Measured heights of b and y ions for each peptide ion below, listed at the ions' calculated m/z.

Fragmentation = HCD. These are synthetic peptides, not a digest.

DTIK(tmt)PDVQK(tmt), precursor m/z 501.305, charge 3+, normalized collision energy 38
217.082 34% "b2"
252.671 3% "y2++"
302.205 2% "y3++"
344.216 4% "b4++"
376.276 90% "y1"
408.245 28% "y5++"
504.334 76% "y2"
586.874 35% "y6++"
603.403 56% "y3"
643.416 10% "y7++"
687.424 42% "b4"
718.430 39% "y4"
815.482 100% "y5"
899.504 6% "b6"

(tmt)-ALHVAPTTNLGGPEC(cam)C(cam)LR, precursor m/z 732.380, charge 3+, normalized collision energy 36
175.119 17% "y1"
276.179 57% "b3++"
301.207 13% "b1"
325.713 32% "b4++"
361.232 35% "b5++"
409.758 3% "b6++"
414.291 39% "b2"
417.683 11% "y6++"
448.234 3% "y3"
460.282 3% "b7++"
551.350 89% "b3"
567.827 12% "b9++"
608.264 16% "y4"
624.369 5% "b10++"
650.419 60% "b4"
721.456 90% "b5"
834.360 23% "y6"
891.381 32% "y7"
948.403 100% "y8"
1061.487 23% "y9"
1175.530 22% "y10"
1276.577 15% "y11"
1474.678 15% "y13"

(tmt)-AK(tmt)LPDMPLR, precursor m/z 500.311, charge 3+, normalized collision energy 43
175.119 39% "y1"
288.203 2% "y2"
301.207 7% "b1"
329.736 11% "b2++"
385.256 11% "y3"
386.278 15% "b3++"
492.318 100% "b5++"
516.296 58% "y4"
557.838 14% "b6++"
599.863 2% "y8++"
606.365 2% "b7++"
631.323 2% "y5"
658.465 2% "b2"
662.907 3% "b8++"
728.376 9% "y6"
771.549 1% "b3"
841.460 3% "y7"
983.629 2% "b5"

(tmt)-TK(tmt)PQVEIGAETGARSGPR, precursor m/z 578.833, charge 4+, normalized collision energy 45
165.100 1% "y3++"
175.119 54% "y1"
234.133 1% "y7+++"
272.172 9% "y2"
286.667 1% "y5++"
322.185 3% "y6++"
329.193 16% "y3"
331.218 20% "b1"
344.742 40% "b2++"
350.696 6% "y7++"
393.268 4% "b3++"
401.220 49% "y8++"
416.225 32% "y4"
457.297 80% "b4++"
465.741 2% "y9++"
501.260 3% "y10++"
506.831 43% "b5++"
529.771 16% "y11++"
571.353 100% "b6++"
586.313 23% "y12++"
627.895 16% "b7++"
643.363 3% "y6"
650.834 13% "y13++"
656.405 39% "b8++"
661.371 4% "y17+++"
662.046 2% "b15+++"
688.476 6% "b2"
691.924 8% "b9++"
700.385 13% "y7"
713.404 5% "b17+++"
756.445 6% "b10++"
764.397 3% "y15++"
801.433 9% "y8"
812.924 30% "y16++"
930.475 3% "y9"
1058.534 13% "y11"
1141.698 4% "b6"
1171.618 7% "y12"
1300.660 4% "y13"
1624.840 2% "y16"

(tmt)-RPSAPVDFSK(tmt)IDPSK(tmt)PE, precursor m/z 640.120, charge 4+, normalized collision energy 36
148.060 1% "y1"
245.113 8% "y2"
321.200 4% "b4++"
369.727 2% "b5++"
386.271 2% "b1"
419.261 1% "b6++"
476.774 20% "b7++"
515.305 3% "b10+++"
550.309 1% "b8++"
552.999 4% "b11+++"
591.342 100% "b12+++"
602.371 5% "y3"
689.403 2% "y4"
729.932 1% "y9++"
772.453 2% "b10++"
786.456 34% "y5"
803.466 3% "y10++"
860.980 1% "y11++"
886.509 4% "b12++"
901.483 2% "y6"
952.541 1% "b7"

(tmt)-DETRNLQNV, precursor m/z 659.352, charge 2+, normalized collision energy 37
118.086 8% "y1"
232.129 35% "y2"
345.197 87% "b1"
360.188 8% "y3"
366.198 41% "b4++"
423.219 61% "b5++"
474.240 79% "b2"
479.761 38% "b6++"
543.791 100% "b7++"
575.287 31% "b3"
587.315 25% "y5"
600.812 89% "b8++"
731.389 10% "b4"
743.416 8% "y6"
844.464 70% "y7"
958.516 10% "b6"
973.506 65% "y8"
1086.574 18% "b7"

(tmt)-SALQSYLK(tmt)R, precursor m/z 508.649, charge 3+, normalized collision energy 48
175.119 63% "y1"
266.692 2% "y2++"
317.202 37% "b1"
323.234 1% "y3++"
388.239 100% "b2"
404.766 3% "y4++"
448.282 3% "y5++"
501.323 58% "b3"
512.311 3% "y6++"
532.377 2% "y2"
568.853 3% "y7++"
604.372 4% "y8++"
629.382 24% "b4"
645.461 1% "y3"
716.414 15% "b5"
808.524 2% "y4"
879.477 5% "b6"
895.556 5% "y5"
992.561 2% "b7"
1023.615 3% "y6"
1136.699 2% "y7"

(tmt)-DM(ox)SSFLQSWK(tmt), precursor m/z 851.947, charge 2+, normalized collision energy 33
345.197 68% "b1"
376.276 100% "y1"
492.233 12% "b2"
562.355 51% "y2"
579.265 10% "b3"
649.387 84% "y3"
666.297 8% "b4"
777.446 55% "y4"
813.365 24% "b5"
890.530 39% "y5"
926.449 19% "b6"
1037.598 22% "y6"
1054.508 20% "b7"
1124.630 31% "y7"
1141.540 11% "b8"
1211.662 18% "y8"

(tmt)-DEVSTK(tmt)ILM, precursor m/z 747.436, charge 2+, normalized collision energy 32
345.197 16% "b1"
474.240 24% "b2"
559.827 55% "b6++"
573.308 17% "b3"
616.369 87% "b7++"
660.340 7% "b4"
672.911 100% "b8++"
733.484 6% "y4"
761.388 7% "b5"
834.532 7% "y5"
921.564 20% "y6"
1020.632 13% "y7"
1118.646 1% "b6"
1149.675 12% "y8"

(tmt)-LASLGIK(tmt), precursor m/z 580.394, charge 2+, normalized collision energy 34
343.254 70% "b1"
376.276 59% "y1"
414.291 50% "b2"
489.360 15% "y2"
501.323 42% "b3"
546.381 67% "y3"
614.407 35% "b4"
659.465 30% "y4"
671.429 34% "b5"
746.497 56% "y5"
784.513 28% "b6"
817.534 100% "y6"

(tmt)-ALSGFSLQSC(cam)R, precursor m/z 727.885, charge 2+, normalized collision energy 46
175.119 59% "y1"
301.207 100% "b1"
335.150 14% "y2"
414.291 38% "b2"
422.182 12% "y3"
501.323 32% "b3"
550.240 3% "y4"
558.345 69% "b4"
663.324 6% "y5"
705.413 44% "b5"
750.356 4% "y6"
792.445 40% "b6"
905.529 3% "b7"
954.446 5% "y8"
1041.478 7% "y9"
1154.562 5% "y10"
1280.651 3% "b10"

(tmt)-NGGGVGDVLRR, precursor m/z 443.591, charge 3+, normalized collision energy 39
166.114 2% "y2++"
175.119 80% "y1"
222.656 6% "y3++"
272.190 100% "y4++"
329.703 8% "y5++"
331.220 8% "y2"
344.213 14% "b1"
401.235 11% "b2"
407.748 5% "y7++"
436.259 4% "y8++"
458.256 18% "b3"
464.770 3% "y9++"
493.281 14% "y10++"
515.278 95% "b4"
577.828 14% "b10++"
614.346 9% "b5"
658.399 3% "y5"
671.367 7% "b6"
715.421 6% "y6"
786.394 39% "b7"
885.463 3% "b8"
998.547 3% "b9"

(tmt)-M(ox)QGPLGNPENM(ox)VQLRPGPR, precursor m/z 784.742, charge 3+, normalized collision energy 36
175.119 23% "y1"
272.172 6% "y2"
291.677 6% "y5++"
329.193 3% "y3"
348.219 6% "y6++"
377.206 23% "b1"
412.248 6% "y7++"
426.246 100% "y4"
461.783 14% "y8++"
505.264 14% "b2"
562.286 26% "b3"
582.347 3% "y5"
592.322 9% "y10++"
656.843 6% "y11++"
705.370 11% "y12++"
772.422 14% "b5"
790.902 3% "y14++"
823.490 9% "y7"
829.444 11% "b6"
895.970 11% "y16++"
922.558 6% "y8"
924.481 6% "y17++"
943.487 34% "b7"
1089.553 3% "b18++"
1169.582 6% "b9"
1312.679 3% "y11"

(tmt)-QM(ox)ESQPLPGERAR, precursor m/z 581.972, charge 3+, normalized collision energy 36
175.119 12% "y1"
201.632 15% "y3++"
246.156 4% "y2"
343.191 41% "y6++"
358.229 11% "b1"
399.733 1% "y7++"
402.257 3% "y3"
448.259 26% "y8++"
505.264 9% "b2"
512.288 3% "y9++"
531.300 2% "y4"
555.804 16% "y10++"
588.321 6% "y5"
620.326 5% "y11++"
634.307 19% "b3"
685.374 100% "y6"
693.843 2% "y12++"
721.339 15% "b4"
749.880 4% "b11++"
785.398 51% "b12++"
798.458 6% "y7"
849.397 50% "b5"
895.511 24% "y8"
1059.534 3% "b7"